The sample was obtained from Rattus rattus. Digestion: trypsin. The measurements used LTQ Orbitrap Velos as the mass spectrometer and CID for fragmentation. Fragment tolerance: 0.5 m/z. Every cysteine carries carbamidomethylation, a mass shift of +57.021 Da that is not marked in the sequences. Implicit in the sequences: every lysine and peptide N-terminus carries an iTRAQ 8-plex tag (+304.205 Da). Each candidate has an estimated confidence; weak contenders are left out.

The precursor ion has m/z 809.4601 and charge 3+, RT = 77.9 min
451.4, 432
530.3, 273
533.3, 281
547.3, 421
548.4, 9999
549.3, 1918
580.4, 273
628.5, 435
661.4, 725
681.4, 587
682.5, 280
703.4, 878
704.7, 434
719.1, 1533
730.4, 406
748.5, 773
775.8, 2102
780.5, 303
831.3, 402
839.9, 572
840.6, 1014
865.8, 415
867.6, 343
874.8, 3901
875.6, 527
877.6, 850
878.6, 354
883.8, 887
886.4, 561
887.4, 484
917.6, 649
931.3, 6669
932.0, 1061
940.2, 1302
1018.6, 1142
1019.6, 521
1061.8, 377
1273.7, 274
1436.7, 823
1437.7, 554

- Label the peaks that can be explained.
  451.4 y1 | 548.4 y2 | 661.4 y3 | 748.5 y4 | 877.6 y5 | 533.3 b2 | 703.4 b4 | 917.6 b6 | 1018.6 b7 | 1273.7 b10 | 1436.7 b11 | 719.1 b11^2 | 775.8 b12^2 | 839.9 b13^2 | 883.8 b14^2 | 940.2 b15^2 | 530.3 y2-H2O | 730.4 y4-H2O | 628.5 b10-H2O^2 | 874.8 b14-H2O^2 | 931.3 b15-H2O^2 | 549.3 y2 iso1 | 878.6 y5 iso1 | 1019.6 b7 iso1 | 1437.7 b11 iso1

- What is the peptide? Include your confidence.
  LDGLVDTPTGYIESLPK - firm

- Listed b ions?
  b2, b4, b6, b7, b10, b11, b12, b13, b14 and b15.